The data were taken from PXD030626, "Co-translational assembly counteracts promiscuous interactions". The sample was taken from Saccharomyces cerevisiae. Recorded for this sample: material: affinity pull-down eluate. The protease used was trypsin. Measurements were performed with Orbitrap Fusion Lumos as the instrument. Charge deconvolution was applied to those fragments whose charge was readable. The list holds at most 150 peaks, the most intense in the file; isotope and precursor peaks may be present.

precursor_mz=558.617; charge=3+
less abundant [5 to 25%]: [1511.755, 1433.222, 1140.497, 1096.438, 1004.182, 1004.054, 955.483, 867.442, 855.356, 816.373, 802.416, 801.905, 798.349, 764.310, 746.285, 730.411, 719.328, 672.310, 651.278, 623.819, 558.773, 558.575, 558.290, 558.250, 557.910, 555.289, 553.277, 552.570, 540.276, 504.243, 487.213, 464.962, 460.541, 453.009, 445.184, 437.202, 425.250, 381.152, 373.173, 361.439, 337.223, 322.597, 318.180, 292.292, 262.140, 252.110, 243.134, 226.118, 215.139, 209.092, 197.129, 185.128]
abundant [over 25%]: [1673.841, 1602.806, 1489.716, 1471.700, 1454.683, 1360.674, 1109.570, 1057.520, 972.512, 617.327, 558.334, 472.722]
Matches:
#1 AIENHHNQLLNQDK (99%)
Calculated monoisotopic mass: 1672.8281 Da
Matched intensity: 60%
Protein match: Ubiquitin carboxyl-terminal hydrolase 2 (UBP2, Q01476)
Residues: 11-24
Taxon: Saccharomyces cerevisiae
Neutral mass: 1672.829 Da
Residues the ladder does not order: N11-Q12, D13-K14
Fragment matches: b(2) (185.128); IE-CO internal (215.139); IE internal (243.134); NH internal (252.110); y(2) (262.140); y(3)-NH3 (373.173); ENH internal (381.152); b(8)++ (472.722); y(4)-NH3 (487.213); y(4) (504.243); y(9)++ (555.289); y(5) (617.327); y(10)++ (623.819); y(6) (730.411); y(13)++ (801.905); b(7) (816.373); y(8)-NH3 (955.483); y(8) (972.512); b(9) (1057.520); y(9) (1109.570); y(11) (1360.674); y(12)-H2O (1471.700); y(12) (1489.716); y(13) (1602.806); prec (1673.841)